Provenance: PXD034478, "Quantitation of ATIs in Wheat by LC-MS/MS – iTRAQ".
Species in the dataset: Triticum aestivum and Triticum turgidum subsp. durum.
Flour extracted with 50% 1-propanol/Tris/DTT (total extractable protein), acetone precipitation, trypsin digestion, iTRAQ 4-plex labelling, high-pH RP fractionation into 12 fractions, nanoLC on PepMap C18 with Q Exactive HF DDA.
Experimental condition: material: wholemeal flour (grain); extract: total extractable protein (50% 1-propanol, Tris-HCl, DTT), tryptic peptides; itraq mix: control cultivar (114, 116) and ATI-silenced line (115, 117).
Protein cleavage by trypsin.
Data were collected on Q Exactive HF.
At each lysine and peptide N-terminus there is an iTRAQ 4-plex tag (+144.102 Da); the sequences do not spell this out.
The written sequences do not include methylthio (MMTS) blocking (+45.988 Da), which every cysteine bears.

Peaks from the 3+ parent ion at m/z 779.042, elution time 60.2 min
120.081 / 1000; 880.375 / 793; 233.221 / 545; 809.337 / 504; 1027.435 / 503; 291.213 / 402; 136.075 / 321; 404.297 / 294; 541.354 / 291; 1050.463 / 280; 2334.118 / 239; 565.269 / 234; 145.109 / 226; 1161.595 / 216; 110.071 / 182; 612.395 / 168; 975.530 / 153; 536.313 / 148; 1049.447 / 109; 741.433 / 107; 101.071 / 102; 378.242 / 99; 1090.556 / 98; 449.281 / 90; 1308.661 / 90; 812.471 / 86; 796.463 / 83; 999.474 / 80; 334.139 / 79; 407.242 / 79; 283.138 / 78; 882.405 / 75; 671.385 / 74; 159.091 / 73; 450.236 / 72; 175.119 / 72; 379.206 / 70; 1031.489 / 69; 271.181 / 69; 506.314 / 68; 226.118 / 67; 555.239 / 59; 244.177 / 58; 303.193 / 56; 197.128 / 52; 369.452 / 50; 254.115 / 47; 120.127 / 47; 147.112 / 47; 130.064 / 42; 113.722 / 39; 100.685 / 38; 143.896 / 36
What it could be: {"YAADEDAFFADYAEAHLK": 0.99}
Cleavages seen: 14 of 17
Explained peaks: 291.213 [y1+], 404.297 [y2+], 541.354 [y3+], 271.181 [y3++], 612.395 [y4+], 741.433 [y5+], 812.471 [y6+], 975.530 [y7+], 1090.556 [y8+], 1161.595 [y9+], 1308.661 [y10+], 379.206 [b2+], 565.269 [b4+], 809.337 [b6+], 880.375 [b7+], 1027.435 [b8+], 334.139 [int. DAF], 110.071 [H immonium], 120.081 [F immonium], 136.075 [Y immonium], 145.109 [tag ion]